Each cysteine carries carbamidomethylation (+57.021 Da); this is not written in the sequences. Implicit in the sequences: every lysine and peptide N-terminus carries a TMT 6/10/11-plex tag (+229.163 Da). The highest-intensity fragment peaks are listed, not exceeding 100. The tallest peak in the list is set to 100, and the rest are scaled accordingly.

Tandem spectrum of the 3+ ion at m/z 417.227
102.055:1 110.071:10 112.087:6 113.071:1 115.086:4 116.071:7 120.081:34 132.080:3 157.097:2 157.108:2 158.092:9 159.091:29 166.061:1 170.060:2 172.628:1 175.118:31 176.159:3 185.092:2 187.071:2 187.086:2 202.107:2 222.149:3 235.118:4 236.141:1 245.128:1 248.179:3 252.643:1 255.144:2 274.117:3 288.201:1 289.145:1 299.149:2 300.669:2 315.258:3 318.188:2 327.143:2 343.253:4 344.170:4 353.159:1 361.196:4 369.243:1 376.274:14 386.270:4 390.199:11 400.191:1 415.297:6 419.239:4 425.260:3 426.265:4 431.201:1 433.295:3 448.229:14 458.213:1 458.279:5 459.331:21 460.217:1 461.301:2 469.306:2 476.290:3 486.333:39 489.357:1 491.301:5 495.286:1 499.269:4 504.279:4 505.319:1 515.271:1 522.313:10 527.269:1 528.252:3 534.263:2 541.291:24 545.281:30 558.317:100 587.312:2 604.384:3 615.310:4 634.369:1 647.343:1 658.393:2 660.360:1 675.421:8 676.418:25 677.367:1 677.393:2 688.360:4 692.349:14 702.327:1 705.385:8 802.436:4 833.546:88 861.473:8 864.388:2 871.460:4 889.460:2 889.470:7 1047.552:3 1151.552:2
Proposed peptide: RGDFPSWR
Assignment confidence: almost certain
Other contenders: -
Theoretical neutral mass: 1248.6566 Da; Share of listed intensity explained: 51%; Bonds covered: 7 of 7; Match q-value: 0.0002; Source protein: Perlecan-like protein (NEMVEDRAFT_v1g213715, A7SKK7); Residues: 40-47; Observed mass: 1248.659 Da
Ions assigned:
112.087: R-NH3 immonium
120.081: F immonium
157.097: internal PS-CO
157.108: y1-H2O
158.092: y1-NH3
159.091: W immonium
175.118: y1
185.092: internal PS
222.149: b2^2
245.128: internal FP
274.117: internal SW
344.170: y2-NH3
361.196: y2
386.270: b1
415.297: a2
426.265: b2-NH3
431.201: y3-NH3
448.229: y3
527.269: y4-H2O
528.252: y4-NH3
541.291: b3-NH3
545.281: y4
558.317: b3
677.393: a4
688.360: b4-NH3
692.349: y5
705.385: b4
802.436: b5
861.473: a6
871.460: b6-H2O
889.470: b6

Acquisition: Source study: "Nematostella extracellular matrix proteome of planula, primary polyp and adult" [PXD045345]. Sample species: Nematostella vectensis. Sample details: material: decellularized mesoglea (extracellular matrix). Peptides were generated by digestion with trypsin. Measurements were performed with Q Exactive as the instrument.